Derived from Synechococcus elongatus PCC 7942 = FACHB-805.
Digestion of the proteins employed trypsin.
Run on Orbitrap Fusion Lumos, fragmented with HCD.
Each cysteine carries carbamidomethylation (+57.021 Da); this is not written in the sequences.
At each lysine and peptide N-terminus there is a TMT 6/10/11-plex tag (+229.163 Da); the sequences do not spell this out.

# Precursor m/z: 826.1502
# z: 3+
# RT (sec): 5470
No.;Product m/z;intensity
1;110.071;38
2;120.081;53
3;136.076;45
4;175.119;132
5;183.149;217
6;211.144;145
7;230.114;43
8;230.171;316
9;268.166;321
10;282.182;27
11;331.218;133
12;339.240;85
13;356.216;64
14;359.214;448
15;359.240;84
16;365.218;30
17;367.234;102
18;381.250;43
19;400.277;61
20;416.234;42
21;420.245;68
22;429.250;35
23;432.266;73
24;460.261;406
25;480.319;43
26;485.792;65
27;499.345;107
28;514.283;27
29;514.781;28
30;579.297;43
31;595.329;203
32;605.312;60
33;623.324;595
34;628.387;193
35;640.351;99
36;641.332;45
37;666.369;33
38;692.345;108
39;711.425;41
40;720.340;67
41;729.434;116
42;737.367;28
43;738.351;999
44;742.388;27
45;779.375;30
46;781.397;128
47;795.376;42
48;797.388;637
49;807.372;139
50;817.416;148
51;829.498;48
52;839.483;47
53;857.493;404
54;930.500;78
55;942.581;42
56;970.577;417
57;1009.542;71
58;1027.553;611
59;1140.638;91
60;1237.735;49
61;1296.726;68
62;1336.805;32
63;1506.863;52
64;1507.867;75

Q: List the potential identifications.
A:
#1 GLVETQLPLGVLPLGTANDLAR, 99%

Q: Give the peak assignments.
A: 175.119 is y1, 230.114 is GTA internal, 230.171 is whole tag, 268.166 is PLG internal, 359.240 is y3, 367.234 is PLGV internal, 381.250 is LPLG internal, 400.277 is b2, 480.319 is PLGVL internal, 499.345 is b3, 514.283 is y10++, 514.781 is y10++ M+1, 628.387 is b4, 640.351 is y13-NH3++, 641.332 is y6-H2O, 711.425 is b5-H2O, 729.434 is b5, 742.388 is y7-H2O, 817.416 is y8, 829.498 is a6, 839.483 is b6-H2O, 857.493 is b6, 930.500 is y9, 942.581 is a7, 970.577 is b7, 1009.542 is y10-H2O, 1027.553 is y10, 1140.638 is y11, 1237.735 is b10, 1296.726 is y13, 1336.805 is b11, 1506.863 is y15, 1507.867 is y15 M+1

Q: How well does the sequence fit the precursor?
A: The m/z calculates to 826.1494, so the error is +1.0 ppm.

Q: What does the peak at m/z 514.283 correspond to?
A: Ion y10++ is the peak at m/z 514.283: the last 10 residues (PLGTANDLAR), charge 2+.